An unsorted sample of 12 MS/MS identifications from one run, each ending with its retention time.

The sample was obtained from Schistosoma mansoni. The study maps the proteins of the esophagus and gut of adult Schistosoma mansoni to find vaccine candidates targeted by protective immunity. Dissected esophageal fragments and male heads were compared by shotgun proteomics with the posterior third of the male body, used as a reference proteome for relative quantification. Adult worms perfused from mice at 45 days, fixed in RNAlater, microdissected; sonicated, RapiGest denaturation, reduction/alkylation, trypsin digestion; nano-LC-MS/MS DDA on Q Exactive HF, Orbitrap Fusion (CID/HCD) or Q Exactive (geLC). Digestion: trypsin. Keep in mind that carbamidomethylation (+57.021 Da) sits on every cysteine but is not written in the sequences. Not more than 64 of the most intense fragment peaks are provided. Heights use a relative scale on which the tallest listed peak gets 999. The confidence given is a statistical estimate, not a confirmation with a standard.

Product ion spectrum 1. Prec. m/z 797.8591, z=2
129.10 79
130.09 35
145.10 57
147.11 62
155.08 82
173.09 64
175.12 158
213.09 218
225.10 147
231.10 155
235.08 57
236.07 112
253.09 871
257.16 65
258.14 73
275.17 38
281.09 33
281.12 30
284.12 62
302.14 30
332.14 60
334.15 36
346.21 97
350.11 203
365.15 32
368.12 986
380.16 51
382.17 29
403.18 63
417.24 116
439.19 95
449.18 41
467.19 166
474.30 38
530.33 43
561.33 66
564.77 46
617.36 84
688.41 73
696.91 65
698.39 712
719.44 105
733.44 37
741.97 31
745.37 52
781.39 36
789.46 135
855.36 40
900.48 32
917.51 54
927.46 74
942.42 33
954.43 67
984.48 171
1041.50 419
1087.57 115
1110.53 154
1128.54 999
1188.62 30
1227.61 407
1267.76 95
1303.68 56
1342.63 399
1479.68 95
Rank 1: DHDVSGGGGDHSTVVR
P(correct): 90%
Fragment matches: 1128.54 [y12], 368.12 [b3], 253.09 [b2], 698.39 [y6], 1041.50 [y11], 1227.61 [y13], 1342.63 [y14], 350.11 [b3-H2O], 984.48 [y10], 467.19 [b4], 175.12 [y1], 1110.53 [y12-H2O], 225.10 [a2], 439.19 [a4], 1479.68 [y15], 927.46 [y9], 561.33 [y5], 257.16 [y2-NH3], 284.12 [DVS-H2O internal], 235.08 [b2-H2O], 564.77 [y12^2+], 474.30 [y4], 302.14 [DVS internal]
Elution time: 15.9 minutes

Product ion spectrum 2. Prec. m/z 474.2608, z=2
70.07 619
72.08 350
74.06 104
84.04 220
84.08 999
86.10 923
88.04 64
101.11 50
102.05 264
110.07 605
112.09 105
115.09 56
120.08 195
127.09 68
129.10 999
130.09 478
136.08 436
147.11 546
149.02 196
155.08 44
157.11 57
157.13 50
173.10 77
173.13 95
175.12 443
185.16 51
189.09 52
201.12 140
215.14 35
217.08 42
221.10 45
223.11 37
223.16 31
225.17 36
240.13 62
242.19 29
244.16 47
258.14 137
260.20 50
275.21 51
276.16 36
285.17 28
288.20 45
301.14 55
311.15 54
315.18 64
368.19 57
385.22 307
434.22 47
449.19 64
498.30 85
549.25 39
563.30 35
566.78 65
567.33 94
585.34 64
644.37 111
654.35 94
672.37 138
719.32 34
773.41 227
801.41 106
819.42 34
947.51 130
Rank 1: RIDISSEK
P(correct): 99%
Fragment matches: 129.10 [y1-H2O], 84.08 [imm. K-NH3], 86.10 [imm. L/I], 147.11 [y1], 130.09 [y1-NH3], 385.22 [b3], 102.05 [imm. E], 773.41 [y7-H2O], 84.04 [imm. E-H2O], 672.37 [b6], 258.14 [y2-H2O], 947.51 [precursor], 644.37 [a6], 801.41 [b7], 112.09 [imm. R-NH3], 654.35 [b6-H2O], 567.33 [b5-H2O], 498.30 [b4], 88.04 [imm. D], 585.34 [b5], 368.19 [b3-NH3], 101.11 [imm. K], 276.16 [y2], 563.30 [y5]
Elution time: 17.0 minutes

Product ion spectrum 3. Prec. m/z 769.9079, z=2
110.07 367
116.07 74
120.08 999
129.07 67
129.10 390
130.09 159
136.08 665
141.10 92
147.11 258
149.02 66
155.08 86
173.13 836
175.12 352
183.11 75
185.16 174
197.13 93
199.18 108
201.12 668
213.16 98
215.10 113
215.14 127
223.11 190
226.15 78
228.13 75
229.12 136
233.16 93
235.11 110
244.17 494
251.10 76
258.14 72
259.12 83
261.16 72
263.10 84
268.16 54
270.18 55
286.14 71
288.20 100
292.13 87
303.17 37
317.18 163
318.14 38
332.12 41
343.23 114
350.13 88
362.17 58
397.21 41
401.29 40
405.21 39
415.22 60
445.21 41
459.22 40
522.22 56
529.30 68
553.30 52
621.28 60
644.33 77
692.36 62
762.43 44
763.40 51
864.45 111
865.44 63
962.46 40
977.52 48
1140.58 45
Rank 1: SIVDFLTAYGEVPK
P(correct): 99%
Fragment matches: 120.08 [imm. F], 173.13 [a2], 201.12 [b2], 136.08 [imm. Y], 244.17 [y2], 129.10 [y1-H2O], 147.11 [y1], 185.16 [IV-CO internal], 130.09 [y1-NH3], 229.12 [EV internal], 215.14 [LT internal], 343.23 [y3], 215.10 [VD internal], 864.45 [y8], 235.11 [AY internal], 213.16 [IV internal], 197.13 [VP internal], 233.16 [FL-CO internal], 350.13 [YGE internal], 292.13 [AYG internal], 263.10 [DF internal], 226.15 [y2-H2O], 183.11 [b2-H2O], 261.16 [FL internal], 286.14 [GEV internal], 529.30 [y5], 692.36 [y6], 415.22 [b4], 362.17 [VDF internal], 763.40 [y7], 977.52 [y9], 332.12 [YGE-H2O internal], 397.21 [b4-H2O]
Elution time: 172.1 minutes

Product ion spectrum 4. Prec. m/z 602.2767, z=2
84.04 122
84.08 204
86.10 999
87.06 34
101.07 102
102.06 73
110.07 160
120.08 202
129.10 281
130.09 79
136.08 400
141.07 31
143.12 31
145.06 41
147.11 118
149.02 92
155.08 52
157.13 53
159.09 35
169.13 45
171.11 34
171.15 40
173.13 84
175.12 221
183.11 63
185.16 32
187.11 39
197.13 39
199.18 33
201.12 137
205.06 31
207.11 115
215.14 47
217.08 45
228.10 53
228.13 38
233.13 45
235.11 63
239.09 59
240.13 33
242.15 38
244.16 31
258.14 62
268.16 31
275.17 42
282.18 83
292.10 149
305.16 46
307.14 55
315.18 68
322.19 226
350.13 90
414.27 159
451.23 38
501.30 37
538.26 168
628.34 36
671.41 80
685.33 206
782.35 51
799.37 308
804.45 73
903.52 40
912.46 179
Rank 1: SGM(ox)LNFSEFR
P(correct): 99%
Fragment matches: 86.10 [imm. L/I], 799.37 [y6], 322.19 [y2], 175.12 [y1], 685.33 [y5], 120.08 [imm. F], 912.46 [y7], 538.26 [y4], 292.10 [b3], 84.04 [imm. E-H2O], 207.11 [FS-CO internal], 102.06 [imm. E], 235.11 [FS internal], 228.10 [b3-CH4SO], 782.35 [y6-NH3], 305.16 [y2-NH3], 217.08 [SE internal], 145.06 [b2], 451.23 [y3], 228.13 [LN internal], 87.06 [imm. N], 205.06 [GM(ox) internal]
Elution time: 87.8 minutes

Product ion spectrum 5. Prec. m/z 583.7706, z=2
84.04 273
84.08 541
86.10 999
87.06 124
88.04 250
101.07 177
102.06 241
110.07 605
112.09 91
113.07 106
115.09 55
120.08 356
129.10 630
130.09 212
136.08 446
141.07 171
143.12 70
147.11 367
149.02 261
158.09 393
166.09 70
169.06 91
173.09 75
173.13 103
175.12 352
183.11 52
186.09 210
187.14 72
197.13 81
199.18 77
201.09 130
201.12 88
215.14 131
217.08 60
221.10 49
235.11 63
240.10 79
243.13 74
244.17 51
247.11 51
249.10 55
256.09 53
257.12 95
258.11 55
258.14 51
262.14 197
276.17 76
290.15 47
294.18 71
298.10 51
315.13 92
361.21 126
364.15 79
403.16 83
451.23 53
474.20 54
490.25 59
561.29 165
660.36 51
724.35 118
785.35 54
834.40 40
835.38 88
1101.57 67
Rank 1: NAEQYAEVDK
P(correct): 99%
Fragment matches: 129.10 [y1-H2O], 84.08 [imm. K-NH3], 136.08 [imm. Y], 158.09 [a2], 147.11 [y1], 84.04 [imm. E-H2O], 88.04 [imm. D], 102.06 [imm. E], 130.09 [y1-NH3], 186.09 [b2], 262.14 [y2], 101.07 [imm. Q], 561.29 [y5], 361.21 [y3], 87.06 [a1], 724.35 [y6], 315.13 [b3], 169.06 [b2-NH3], 835.38 [y7-NH3], 364.15 [YAE internal], 490.25 [y4], 298.10 [b3-NH3], 834.40 [y7-H2O]
Elution time: 26.8 minutes

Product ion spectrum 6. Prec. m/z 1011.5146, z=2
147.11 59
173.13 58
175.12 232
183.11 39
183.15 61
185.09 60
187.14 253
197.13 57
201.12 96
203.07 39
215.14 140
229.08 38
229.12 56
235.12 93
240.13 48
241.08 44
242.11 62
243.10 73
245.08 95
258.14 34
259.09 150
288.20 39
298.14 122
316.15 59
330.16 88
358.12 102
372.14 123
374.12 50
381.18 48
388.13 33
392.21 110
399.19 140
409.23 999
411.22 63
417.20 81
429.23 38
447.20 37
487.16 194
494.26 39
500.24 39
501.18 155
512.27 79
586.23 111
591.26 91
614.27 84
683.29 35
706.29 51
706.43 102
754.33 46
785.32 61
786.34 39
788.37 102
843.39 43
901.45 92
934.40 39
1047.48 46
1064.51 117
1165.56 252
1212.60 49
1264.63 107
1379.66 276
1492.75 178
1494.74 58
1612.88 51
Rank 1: TIDSLLDVTYLTYDPHR
P(correct): 99%
Fragment matches: 409.23 [y3], 1379.66 [y11], 187.14 [a2], 1165.56 [y9], 175.12 [y1], 1492.75 [y12], 215.14 [b2], 399.19 [b4-H2O], 298.14 [IDS-H2O internal], 1064.51 [y8], 392.21 [y3-NH3], 1264.63 [y10], 788.37 [y6], 201.12 [SL internal], 235.12 [PH internal], 901.45 [y7], 330.16 [b3], 417.20 [b4], 512.27 [b5-H2O], 316.15 [IDS internal], 173.13 [SL-CO internal], 197.13 [b2-H2O], 229.12 [ID internal], 1047.48 [y8-NH3], 183.11 [SL-H2O internal], 203.07 [DS internal], 429.23 [IDSL internal]
Elution time: 155.8 minutes

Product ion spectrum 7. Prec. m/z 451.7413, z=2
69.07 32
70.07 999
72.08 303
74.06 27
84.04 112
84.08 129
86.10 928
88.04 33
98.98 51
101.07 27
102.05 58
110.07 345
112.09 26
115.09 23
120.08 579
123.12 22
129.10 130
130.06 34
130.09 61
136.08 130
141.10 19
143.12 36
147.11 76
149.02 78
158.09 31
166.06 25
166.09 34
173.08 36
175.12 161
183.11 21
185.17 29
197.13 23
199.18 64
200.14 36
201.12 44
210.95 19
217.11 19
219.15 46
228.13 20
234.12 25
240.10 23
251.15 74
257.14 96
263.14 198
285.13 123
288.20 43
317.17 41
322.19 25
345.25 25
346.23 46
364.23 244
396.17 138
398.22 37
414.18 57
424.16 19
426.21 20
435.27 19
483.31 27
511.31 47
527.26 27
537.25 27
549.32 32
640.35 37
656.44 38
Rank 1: LIHFEPF
P(correct): 90%
Fragment matches: 70.07 [imm. P], 86.10 [imm. L/I], 120.08 [imm. F], 110.07 [imm. H], 364.23 [b3], 263.14 [y2], 396.17 [HFE-H2O internal], 285.13 [HF internal], 84.04 [imm. E-H2O], 257.14 [HF-CO internal], 251.15 [IH internal], 199.18 [a2], 102.05 [imm. E], 414.18 [HFE internal], 511.31 [b4], 346.23 [b3-H2O], 398.22 [IHF internal], 640.35 [b5], 166.09 [y1], 483.31 [a4], 527.26 [IHFE internal]
Elution time: 115.1 minutes

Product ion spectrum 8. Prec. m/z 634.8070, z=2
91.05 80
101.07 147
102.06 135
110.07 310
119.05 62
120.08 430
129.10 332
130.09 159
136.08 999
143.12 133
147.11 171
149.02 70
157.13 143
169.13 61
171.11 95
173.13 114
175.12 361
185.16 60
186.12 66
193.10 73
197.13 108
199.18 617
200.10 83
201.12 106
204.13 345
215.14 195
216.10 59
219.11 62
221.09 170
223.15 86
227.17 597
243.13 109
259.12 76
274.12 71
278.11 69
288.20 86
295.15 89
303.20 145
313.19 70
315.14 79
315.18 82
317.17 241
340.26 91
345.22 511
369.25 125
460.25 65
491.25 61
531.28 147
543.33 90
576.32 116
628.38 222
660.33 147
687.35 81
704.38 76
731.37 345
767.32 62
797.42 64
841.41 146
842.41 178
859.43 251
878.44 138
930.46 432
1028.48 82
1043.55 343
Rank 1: YGGTWQCIVGK
P(correct): 99%
Fragment matches: 136.08 [imm. Y], 204.13 [y2], 129.10 [y1-H2O], 147.11 [y1], 221.09 [b2], 130.09 [y1-NH3], 101.07 [imm. Q], 303.20 [y3], 576.32 [y5], 687.35 [y6-NH3], 704.38 [y6], 193.10 [a2], 278.11 [b3], 186.12 [y2-H2O], 216.10 [GGT internal]
Apparently also in the isolation window: ILLAQAEADGIR/2 at m/z 635.36, with 175.12 [y1], 227.17 [b2], 288.20 [y2], 340.26 [b3], 345.22 [y3], 460.25 [y4], 660.33 [y6], 731.37 [y7], 859.43 [y8], 930.46 [y9], 1043.55 [y10]
Elution time: 85.7 minutes

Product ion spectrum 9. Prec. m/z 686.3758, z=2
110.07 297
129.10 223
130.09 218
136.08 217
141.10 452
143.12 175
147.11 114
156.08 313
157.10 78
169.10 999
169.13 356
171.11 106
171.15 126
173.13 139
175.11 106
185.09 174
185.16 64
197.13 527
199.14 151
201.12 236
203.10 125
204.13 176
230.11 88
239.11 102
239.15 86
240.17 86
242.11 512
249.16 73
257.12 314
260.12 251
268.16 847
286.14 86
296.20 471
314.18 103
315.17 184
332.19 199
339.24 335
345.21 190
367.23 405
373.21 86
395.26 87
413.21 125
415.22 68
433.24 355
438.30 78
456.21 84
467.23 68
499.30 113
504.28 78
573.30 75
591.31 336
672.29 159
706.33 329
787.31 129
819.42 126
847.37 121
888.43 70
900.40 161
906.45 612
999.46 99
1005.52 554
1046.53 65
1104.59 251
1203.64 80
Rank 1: APVVVSIDSATQGK
P(correct): 99%
Fragment matches: 169.10 [b2], 268.16 [b3], 906.45 [y9], 1005.52 [y10], 197.13 [PV internal], 242.11 [SAT-H2O internal], 296.20 [PVV internal], 141.10 [a2], 367.23 [b4], 169.13 [PV-CO internal], 433.24 [y4], 591.31 [y6], 339.24 [a4], 706.33 [y7], 1104.59 [y11], 260.12 [SAT internal], 201.12 [SI internal], 129.10 [y1-H2O], 130.09 [y1-NH3], 332.19 [y3], 315.17 [y3-NH3], 204.13 [y2], 199.14 [VV internal], 173.13 [SI-CO internal], 819.42 [y8], 171.15 [VV-CO internal], 147.11 [y1], 314.18 [y3-H2O], 230.11 [TQ internal], 395.26 [PVVV internal], 240.17 [a3], 504.28 [y5], 573.30 [y6-H2O], 888.43 [y9-H2O], 415.22 [VSID internal]
Elution time: 68.0 minutes

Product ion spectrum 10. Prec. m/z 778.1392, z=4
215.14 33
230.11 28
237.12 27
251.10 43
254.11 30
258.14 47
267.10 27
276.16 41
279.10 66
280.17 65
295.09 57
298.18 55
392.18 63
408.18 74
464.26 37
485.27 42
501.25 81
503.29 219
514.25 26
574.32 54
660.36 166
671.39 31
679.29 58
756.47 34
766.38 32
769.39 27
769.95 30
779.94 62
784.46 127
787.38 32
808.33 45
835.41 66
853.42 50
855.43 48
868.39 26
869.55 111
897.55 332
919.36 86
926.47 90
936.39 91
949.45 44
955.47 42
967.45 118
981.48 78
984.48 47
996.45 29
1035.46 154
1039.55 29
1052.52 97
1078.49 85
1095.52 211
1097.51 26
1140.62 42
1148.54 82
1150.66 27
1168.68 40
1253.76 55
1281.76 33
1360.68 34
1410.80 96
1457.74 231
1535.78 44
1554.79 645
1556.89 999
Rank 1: VGGIHSNTSNQPVTYPPGYTIASGHAPGTTK
P(correct): 99%
Fragment matches: 1554.79 [y16], 1457.74 [y15], 503.29 [y5], 1095.52 [b11], 967.45 [b10], 926.47 [y10], 1078.49 [b11-NH3], 835.41 [b9-H2O], 280.17 [PVT-H2O internal], 298.18 [PVT internal], 574.32 [y6], 853.42 [b9], 855.43 [y9], 949.45 [b10-H2O], 485.27 [y5-H2O], 1140.62 [y12], 276.16 [b6^2+], 464.26 [b5], 1360.68 [y14], 766.38 [b8], 1039.55 [y11]
Elution time: 78.1 minutes

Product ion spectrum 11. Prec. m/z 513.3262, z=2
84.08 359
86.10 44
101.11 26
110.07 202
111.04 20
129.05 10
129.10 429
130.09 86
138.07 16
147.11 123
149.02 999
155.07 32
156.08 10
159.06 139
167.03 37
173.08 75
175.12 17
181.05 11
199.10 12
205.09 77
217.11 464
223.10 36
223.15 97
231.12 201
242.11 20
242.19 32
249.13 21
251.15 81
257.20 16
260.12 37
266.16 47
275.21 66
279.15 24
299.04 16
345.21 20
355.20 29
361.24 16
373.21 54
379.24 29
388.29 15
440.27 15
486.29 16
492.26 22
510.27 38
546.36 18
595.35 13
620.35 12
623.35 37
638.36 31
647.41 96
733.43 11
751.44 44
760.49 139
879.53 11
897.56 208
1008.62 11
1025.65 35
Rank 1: KHITSALKK
P(correct): 99%
Fragment matches: 129.10 [y1-H2O], 84.08 [imm. K-NH3], 897.56 [y8], 110.07 [imm. H], 760.49 [y7], 147.11 [y1], 647.41 [y6], 130.09 [y1-NH3], 275.21 [y2], 373.21 [ITSA internal], 266.16 [b2], 86.10 [imm. L/I], 751.44 [b7], 260.12 [TSA internal], 1025.65 [precursor], 638.36 [b6], 379.24 [b3], 101.11 [a1], 249.13 [b2-NH3], 242.11 [TSA-H2O internal], 546.36 [y5], 257.20 [y2-H2O], 361.24 [b3-H2O], 388.29 [y3], 440.27 [b8^2+], 620.35 [b6-H2O], 879.53 [b8], 733.43 [b7-H2O]
Elution time: 12.4 minutes

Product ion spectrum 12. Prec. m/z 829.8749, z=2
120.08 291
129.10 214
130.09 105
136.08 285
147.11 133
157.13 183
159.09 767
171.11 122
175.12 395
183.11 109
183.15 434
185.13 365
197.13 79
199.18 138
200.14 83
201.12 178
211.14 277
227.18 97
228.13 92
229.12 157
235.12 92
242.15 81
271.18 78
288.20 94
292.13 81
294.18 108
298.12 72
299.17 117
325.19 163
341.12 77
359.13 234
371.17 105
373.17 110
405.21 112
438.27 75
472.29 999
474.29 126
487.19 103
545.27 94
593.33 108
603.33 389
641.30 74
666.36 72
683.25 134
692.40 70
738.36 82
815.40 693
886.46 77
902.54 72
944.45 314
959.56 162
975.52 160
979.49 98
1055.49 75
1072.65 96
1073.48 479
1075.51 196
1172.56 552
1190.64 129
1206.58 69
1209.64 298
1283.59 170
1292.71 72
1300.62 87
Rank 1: DGWQVEEPDEWLR
P(correct): 99%
Fragment matches: 159.09 [imm. W], 815.40 [y6], 1172.56 [y9], 1073.48 [y8], 175.12 [y1], 603.33 [y4], 944.45 [y7], 359.13 [b3], 1283.59 [y10-NH3], 474.29 [y3], 487.19 [b4], 288.20 [y2], 1300.62 [y10], 271.18 [y2-NH3], 341.12 [b3-H2O]
Elution time: 152.1 minutes